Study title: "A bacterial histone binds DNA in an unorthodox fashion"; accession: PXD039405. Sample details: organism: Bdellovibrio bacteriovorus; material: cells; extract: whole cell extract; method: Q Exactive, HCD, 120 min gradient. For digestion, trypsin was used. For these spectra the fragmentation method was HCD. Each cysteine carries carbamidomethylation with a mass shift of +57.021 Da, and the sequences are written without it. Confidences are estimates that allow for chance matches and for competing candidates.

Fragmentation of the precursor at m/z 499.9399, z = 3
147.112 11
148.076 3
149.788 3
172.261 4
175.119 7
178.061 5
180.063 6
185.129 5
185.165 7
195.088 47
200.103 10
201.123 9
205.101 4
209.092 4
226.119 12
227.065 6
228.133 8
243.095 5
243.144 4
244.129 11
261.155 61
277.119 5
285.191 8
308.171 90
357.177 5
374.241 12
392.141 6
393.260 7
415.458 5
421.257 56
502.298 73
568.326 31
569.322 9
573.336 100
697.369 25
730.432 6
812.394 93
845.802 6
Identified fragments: y1 147.112, int IA 185.129, b2 195.088, int AGA 200.103, int IN 228.133, y2-H2O 243.144, y2-NH3 244.129, y2 261.155, int FE 277.119, b3 308.171, int DIAG 357.177, y3 374.241, a4 393.260, b4 421.257, y5 502.298, b5 568.326, y6 573.336, b6 697.369, b7 812.394
Top candidate: GHLIFEDIAGAINK
How sure: very high, 99%
Modifications: none; Calculated monoisotopic mass: 1496.7987 Da; Share of listed intensity explained: 85%; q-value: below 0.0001; From protein: Translocation/assembly module TamB (B9G79_06800, A0A1Z3N775); Taxon: Bdellovibrio bacteriovorus; Precursor neutral mass: 1496.798 Da; Residues whose order the peaks leave open: G1-H2, G10-A11